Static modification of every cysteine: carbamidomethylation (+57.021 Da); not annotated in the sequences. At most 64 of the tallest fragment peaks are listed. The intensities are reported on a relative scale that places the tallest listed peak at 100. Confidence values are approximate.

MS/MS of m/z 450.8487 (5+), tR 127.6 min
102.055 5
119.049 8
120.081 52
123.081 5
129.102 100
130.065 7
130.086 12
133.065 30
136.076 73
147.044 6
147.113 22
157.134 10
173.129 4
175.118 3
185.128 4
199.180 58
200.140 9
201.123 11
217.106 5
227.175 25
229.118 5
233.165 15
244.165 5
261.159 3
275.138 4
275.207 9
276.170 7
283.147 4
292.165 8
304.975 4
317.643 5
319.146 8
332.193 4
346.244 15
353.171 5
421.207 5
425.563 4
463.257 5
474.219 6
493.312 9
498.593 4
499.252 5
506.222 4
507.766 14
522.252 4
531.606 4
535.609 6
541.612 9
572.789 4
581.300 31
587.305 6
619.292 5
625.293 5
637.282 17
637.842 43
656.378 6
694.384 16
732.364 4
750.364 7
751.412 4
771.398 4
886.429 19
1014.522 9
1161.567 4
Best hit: YKETDLLILFKDDYFAKK
Certainty: secure
Could also be: nothing close
PTMs: none
Calculated monoisotopic mass: 2249.1984 Da
Intensity explained: 81%
Protein: Lupus La protein (SSB, P05455)
Species: Homo sapiens
Order not fixed by the main ion series: Y1-K2
Peak annotations:
102.055 5 immonium E
119.049 8 unassigned
120.081 52 immonium F
123.081 5 unassigned
129.102 100 y1-H2O
130.065 7 unassigned
130.086 12 y1-NH3
133.065 30 unassigned
136.076 73 immonium Y
147.044 6 unassigned
147.113 22 y1
157.134 10 unassigned
173.129 4 unassigned
175.118 3 unassigned
185.128 4 unassigned
199.180 58 internal LL-CO
200.140 9 internal AK
201.123 11 internal DL-CO
217.106 5 unassigned
227.175 25 internal LL
229.118 5 internal DL
233.165 15 internal LF-CO
244.165 5 unassigned
261.159 3 internal LF
275.138 4 b2-NH3
275.207 9 y2
276.170 7 internal FK
283.147 4 unassigned
292.165 8 b2
304.975 4 unassigned
317.643 5 unassigned
319.146 8 b5++
332.193 4 unassigned
346.244 15 y3
353.171 5 unassigned
421.207 5 b3
425.563 4 y10+++
463.257 5 y11+++
474.219 6 internal KETD
493.312 9 y4
498.593 4 unassigned
499.252 5 y8-NH3++
506.222 4 internal FKDD
507.766 14 y8++
522.252 4 b4
531.606 4 unassigned
535.609 6 unassigned
541.612 9 unassigned
572.789 4 y9-NH3++
581.300 31 y9++
587.305 6 unassigned
619.292 5 unassigned
625.293 5 unassigned
637.282 17 b5
637.842 43 y10++
656.378 6 y5
694.384 16 y11++
732.364 4 unassigned
750.364 7 b6
751.412 4 unassigned
771.398 4 y6
886.429 19 y7
1014.522 9 y8
1161.567 4 unassigned

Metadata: The sample was sourced from Homo sapiens. Sample conditions: strain: primary erythroid progenitor (CFU-E) cells; material: whole cell lysate; clinical group: healthy donor; treatment: unstimulated, growth factor deprived; method: label-free LC-MS/MS, Q Exactive. Protein cleavage by trypsin. Fragmentation was done with HCD.